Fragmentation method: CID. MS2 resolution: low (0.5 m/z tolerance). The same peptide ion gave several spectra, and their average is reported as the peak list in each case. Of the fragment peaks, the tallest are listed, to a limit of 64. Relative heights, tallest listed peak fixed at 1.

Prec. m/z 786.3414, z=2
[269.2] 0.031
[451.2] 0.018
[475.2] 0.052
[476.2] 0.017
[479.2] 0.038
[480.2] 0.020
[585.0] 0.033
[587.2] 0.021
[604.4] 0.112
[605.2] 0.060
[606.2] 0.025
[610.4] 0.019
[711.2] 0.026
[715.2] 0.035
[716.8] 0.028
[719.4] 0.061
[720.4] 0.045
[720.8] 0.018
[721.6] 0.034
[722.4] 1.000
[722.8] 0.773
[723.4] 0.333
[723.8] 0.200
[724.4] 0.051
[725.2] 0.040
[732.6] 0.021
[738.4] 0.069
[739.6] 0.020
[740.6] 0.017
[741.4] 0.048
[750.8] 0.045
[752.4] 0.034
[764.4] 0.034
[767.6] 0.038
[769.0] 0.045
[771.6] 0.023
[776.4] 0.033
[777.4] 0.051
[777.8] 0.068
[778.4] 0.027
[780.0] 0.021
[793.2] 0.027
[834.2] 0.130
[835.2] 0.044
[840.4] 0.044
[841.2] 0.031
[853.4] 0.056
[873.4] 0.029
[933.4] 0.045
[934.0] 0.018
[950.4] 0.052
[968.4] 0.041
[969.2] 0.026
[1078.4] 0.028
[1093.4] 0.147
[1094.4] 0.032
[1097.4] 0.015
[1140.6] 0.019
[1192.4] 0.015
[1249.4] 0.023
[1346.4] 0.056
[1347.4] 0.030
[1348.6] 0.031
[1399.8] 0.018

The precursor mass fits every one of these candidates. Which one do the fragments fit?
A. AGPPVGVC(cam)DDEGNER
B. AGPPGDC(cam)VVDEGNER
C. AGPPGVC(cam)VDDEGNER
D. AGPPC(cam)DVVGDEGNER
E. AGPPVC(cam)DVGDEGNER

The answer is AGPPGVC(cam)VDDEGNER, option C. Matched ions (b and y): 14 for A, 11 for B, 16 for C, 11 for D and 11 for E.

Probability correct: 99%
Fragment assignments: 475.2 = y4, 476.2 = y4 isotope, 479.2 = b6, 587.2 = y5-NH3, 604.4 = y5, 719.4 = y6, 722.4 = y13 2+, 738.4 = b8, 739.6 = b8 isotope, 750.8 = y14 2+, 777.4 = prec-H2O 2+, 834.2 = y7, 835.2 = y7 isotope, 853.4 = b9, 933.4 = y8, 950.4 = b10-H2O, 968.4 = b10, 1093.4 = y9, 1094.4 = y9 isotope, 1097.4 = b11